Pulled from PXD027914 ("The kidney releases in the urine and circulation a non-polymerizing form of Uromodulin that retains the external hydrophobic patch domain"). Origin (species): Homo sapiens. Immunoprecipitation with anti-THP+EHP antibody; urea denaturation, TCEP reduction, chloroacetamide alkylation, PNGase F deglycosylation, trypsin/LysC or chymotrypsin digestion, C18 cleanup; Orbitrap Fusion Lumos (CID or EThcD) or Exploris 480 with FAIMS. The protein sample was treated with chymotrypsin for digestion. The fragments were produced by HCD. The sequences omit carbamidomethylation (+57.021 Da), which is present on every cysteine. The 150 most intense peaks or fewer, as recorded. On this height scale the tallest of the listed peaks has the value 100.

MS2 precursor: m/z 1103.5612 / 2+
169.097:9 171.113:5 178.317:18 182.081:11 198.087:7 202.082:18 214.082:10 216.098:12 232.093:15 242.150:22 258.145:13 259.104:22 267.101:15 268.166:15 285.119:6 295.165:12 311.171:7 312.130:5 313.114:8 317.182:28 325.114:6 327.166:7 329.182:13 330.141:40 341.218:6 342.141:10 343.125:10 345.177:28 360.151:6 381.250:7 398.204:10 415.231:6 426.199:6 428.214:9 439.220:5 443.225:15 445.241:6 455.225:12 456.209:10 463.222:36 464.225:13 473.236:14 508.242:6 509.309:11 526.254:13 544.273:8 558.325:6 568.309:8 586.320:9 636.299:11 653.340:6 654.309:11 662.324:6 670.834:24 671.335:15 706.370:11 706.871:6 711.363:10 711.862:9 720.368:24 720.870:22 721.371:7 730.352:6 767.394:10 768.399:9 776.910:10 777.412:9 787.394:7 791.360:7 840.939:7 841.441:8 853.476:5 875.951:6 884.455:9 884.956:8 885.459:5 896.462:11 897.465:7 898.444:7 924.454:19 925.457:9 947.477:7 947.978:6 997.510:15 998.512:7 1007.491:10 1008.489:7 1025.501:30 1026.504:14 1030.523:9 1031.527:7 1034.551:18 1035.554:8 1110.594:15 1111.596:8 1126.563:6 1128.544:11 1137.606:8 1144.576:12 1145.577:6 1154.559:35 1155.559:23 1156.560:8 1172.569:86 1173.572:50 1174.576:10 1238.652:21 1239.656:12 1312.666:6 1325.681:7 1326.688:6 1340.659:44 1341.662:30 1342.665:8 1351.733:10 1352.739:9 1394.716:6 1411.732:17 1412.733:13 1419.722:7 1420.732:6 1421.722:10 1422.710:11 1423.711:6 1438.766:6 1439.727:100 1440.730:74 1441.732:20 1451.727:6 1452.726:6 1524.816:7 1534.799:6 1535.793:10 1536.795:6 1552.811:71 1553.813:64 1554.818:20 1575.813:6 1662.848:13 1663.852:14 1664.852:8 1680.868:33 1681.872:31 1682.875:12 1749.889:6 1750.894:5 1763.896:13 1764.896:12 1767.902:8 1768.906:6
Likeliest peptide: NSGALTSGVHTFPAVLQSSGLY 99%
Modified residues: none
Elemental formula: C98H152N26O32
Precursor error: +0.6 ppm
Bond coverage: 17 of 21
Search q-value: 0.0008
Stretches of unproven order: N1-S2, G8-V9, P13-A14, S19-G20
Annotation:
| m/z | ion |
|---|---|
| 182.081 | y1 |
| 295.165 | y2 |
| 439.220 | y4 |
| 526.254 | y5 |
| 654.309 | y6 |
| 767.394 | y7 |
| 1034.551 | y10 |
| 1419.722 | y13 |
| 1575.813 | y15 |
| 1662.848 | y16 |
| 1763.896 | y17 |
| 202.082 | b2 |
| 259.104 | b3 |
| 330.141 | b4 |
| 443.225 | b5 |
| 544.273 | b6 |
| 787.394 | b9 |
| 924.454 | b10 |
| 1025.501 | b11 |
| 1172.569 | b12 |
| 1340.659 | b14 |
| 670.834 | b14 2+ |
| 1439.727 | b15 |
| 720.368 | b15 2+ |
| 1552.811 | b16 |
| 776.910 | b16 2+ |
| 1680.868 | b17 |
| 840.939 | b17 2+ |
| 1767.902 | b18 |
| 884.455 | b18 2+ |
| 508.242 | y5-H2O |
| 636.299 | y6-H2O |
| 312.130 | b4-H2O |
| 313.114 | b4-NH3 |
| 426.199 | b5-NH3 |
| 1007.491 | b11-H2O |
| 1154.559 | b12-H2O |
| 662.324 | b14-NH3 2+ |
| 1421.722 | b15-H2O |
| 1422.710 | b15-NH3 |
| 711.363 | b15-H2O 2+ |
| 1534.799 | b16-H2O |
| 1535.793 | b16-NH3 |
| 1749.889 | b18-H2O |
| 947.477 | b20-H2O 2+ |
| 415.231 | a5 |
| 896.462 | a10 |
| 997.510 | a11 |
| 1144.576 | a12 |
| 1312.666 | a14 |
| 1411.732 | a15 |
| 1524.816 | a16 |
| 169.097 | int(PA) |
| 171.113 | int(AV) |
| 198.087 | int(QS-H2O) |
| 214.082 | int(SSG-H2O) |
| 216.098 | int(QS) |
| 232.093 | int(SSG) |
| 242.150 | int(LQ) |
| 258.145 | int(SGL) |
| 268.166 | int(PAV) |
| 311.171 | int(LQS-H2O) |
| 329.182 | int(LQS) |
| 341.218 | int(VLQ) |
| 345.177 | int(TSGV) |
| 360.151 | int(QSSG) |
| 381.250 | int(PAVL) |
| 509.309 | int(PAVLQ) |
| 671.335 | b14 2+ isotope |
| 711.862 | b15-H2O 2+ isotope |
| 720.870 | b15 2+ isotope |
| 721.371 | b15 2+ 2nd isotope |
| 768.399 | y7 isotope |
| 777.412 | b16 2+ isotope |
| 841.441 | b17 2+ isotope |
| 884.956 | b18 2+ isotope |
| 885.459 | b18 2+ 2nd isotope |
| 897.465 | a10 isotope |
| 925.457 | b10 isotope |
| 947.978 | b20-H2O 2+ isotope |
| 998.512 | a11 isotope |
| 1008.489 | b11-H2O isotope |
| 1026.504 | b11 isotope |
| 1035.554 | y10 isotope |
| 1145.577 | a12 isotope |
| 1155.559 | b12-H2O isotope |
| 1156.560 | b12-H2O 2nd isotope |
| 1173.572 | b12 isotope |
| 1174.576 | b12 2nd isotope |
| 1341.662 | b14 isotope |
| 1342.665 | b14 2nd isotope |
| 1412.733 | a15 isotope |
| 1420.732 | y13 isotope |
| 1423.711 | b15-NH3 isotope |
| 1440.730 | b15 isotope |
| 1441.732 | b15 2nd isotope |
| 1536.795 | b16-NH3 isotope |
| 1553.813 | b16 isotope |
| 1554.818 | b16 2nd isotope |
| 1663.852 | y16 isotope |
| 1664.852 | y16 2nd isotope |
| 1681.872 | b17 isotope |
| 1682.875 | b17 2nd isotope |
| 1750.894 | b18-H2O isotope |
| 1764.896 | y17 isotope |
| 1768.906 | b18 isotope |